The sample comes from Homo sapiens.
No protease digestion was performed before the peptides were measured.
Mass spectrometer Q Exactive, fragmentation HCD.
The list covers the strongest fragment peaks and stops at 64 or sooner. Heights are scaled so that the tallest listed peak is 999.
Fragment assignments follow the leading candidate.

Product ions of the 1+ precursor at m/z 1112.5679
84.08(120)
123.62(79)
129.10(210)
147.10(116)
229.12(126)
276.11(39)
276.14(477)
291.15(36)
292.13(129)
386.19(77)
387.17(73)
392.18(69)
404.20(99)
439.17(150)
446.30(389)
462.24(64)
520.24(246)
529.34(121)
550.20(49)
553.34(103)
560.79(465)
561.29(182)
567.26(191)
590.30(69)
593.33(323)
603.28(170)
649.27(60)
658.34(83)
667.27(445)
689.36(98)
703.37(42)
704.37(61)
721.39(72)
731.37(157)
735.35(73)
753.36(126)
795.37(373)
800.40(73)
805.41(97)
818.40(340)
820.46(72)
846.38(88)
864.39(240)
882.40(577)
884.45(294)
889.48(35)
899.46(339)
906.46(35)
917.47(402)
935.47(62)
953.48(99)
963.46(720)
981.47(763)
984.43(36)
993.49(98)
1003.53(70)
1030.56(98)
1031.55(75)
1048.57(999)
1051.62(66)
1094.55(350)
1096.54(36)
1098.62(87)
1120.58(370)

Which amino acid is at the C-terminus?
Residue: leucine or isoleucine (L/I).

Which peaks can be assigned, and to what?
y_4	446.30
y_5 +M(+15.99)	593.33
y_6 +Q	721.39
y_7 +Y	884.45
b_2 +VE	229.12
b_3 +Y	392.18
b_4 +Q	520.24
b_5 +M(+15.99)	667.27
b_6 +K	795.37
b_7 +S	882.40
b_8 +V	981.47
y_5-CH4SO	529.34
y_6-NH3	704.37
y_7-CH4SO	820.46
b_5-CH4SO	603.28
b_5-H2O	649.27
b_6-CH4SO	731.37
b_7-CH4SO	818.40
b_7-H2O	864.39
b_8-CH4SO	917.47
b_8-H2O	963.46
a_8	953.48
p-CH4SO	1048.57
p-H2O	1094.55
M(+15.99)K internal	276.14
YQ internal	292.13
QM(+15.99)K internal	404.20
YQM(+15.99) internal	439.17
M(+15.99)KSV internal	462.24
YQM(+15.99)K internal	567.26
imm K-NH3	84.08

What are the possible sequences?
VEYQM(+15.99)KSVL, near certain

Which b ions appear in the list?
b2, b3, b4, b5, b6, b7 and b8.

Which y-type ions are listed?
y4, y5, y6 and y7.

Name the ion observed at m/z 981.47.
The peak at m/z 981.47 is the ion b_8, which here means the first 8 residues (VEYQMKSV), charge 1+.

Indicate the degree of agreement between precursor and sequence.
The calculated m/z equals 1112.5656; accordingly, the error equals +2.0 ppm.